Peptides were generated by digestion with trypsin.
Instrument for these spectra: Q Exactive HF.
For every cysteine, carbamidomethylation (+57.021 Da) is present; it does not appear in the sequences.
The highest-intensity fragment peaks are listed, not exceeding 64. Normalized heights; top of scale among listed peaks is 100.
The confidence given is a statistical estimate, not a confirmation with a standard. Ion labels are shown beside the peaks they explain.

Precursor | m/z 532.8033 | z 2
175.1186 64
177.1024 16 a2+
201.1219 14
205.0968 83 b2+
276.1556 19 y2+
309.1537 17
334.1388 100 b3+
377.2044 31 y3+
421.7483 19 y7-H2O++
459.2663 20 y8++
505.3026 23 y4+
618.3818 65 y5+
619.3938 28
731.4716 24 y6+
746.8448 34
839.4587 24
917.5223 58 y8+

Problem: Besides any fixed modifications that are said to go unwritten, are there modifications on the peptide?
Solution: None.

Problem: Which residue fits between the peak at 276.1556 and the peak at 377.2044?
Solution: Difference 101.0488, in line with threonine (T) (residue mass 101.0477).

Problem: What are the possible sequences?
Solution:
  FGEIIKTEK (prob. 0.99)

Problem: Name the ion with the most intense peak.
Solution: The ion at m/z 334.1388 is b3+, corresponding to the first 3 residues (FGE), charge 1+.

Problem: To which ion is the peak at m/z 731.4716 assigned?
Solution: What appears at m/z 731.4716 is y6+, namely the last 6 residues (IIKTEK), charge 1+.